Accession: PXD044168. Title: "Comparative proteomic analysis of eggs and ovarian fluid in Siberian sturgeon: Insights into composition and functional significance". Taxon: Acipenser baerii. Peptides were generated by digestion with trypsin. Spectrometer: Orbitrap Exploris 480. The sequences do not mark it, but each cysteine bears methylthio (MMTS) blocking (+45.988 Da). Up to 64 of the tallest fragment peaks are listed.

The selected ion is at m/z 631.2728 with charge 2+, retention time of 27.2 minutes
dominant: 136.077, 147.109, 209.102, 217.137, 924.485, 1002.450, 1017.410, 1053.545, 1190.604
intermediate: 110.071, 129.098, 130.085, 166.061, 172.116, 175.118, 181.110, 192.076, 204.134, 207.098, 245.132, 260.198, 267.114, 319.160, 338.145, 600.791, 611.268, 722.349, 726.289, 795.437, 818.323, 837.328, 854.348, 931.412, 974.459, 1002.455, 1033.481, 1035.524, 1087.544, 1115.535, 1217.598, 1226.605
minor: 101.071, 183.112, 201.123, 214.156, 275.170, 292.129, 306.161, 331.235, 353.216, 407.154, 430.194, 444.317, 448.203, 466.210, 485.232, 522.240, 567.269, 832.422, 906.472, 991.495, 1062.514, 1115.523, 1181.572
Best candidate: MIYQDYEN(deam)GK [near certain]
Modifications: deamidation on N8
Molecular formula: C55H80N12O20S
Theoretical neutral mass: 1260.5333 Da
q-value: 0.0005
Residues the ladder does not order: M1-I2, G9-K10
Assignments:
  217.14 a2+
  1017.41 y8+
  136.08 immonium Y
  726.29 y6+
  130.09 y1-NH3+
  245.13 b2+
  611.27 y5+
  854.35 y7+
  837.33 y7-NH3+
  319.16 y3+
  204.13 y2+
  407.15 int YQD
  448.20 y4+
  101.07 immonium Q
  430.19 y4-H2O+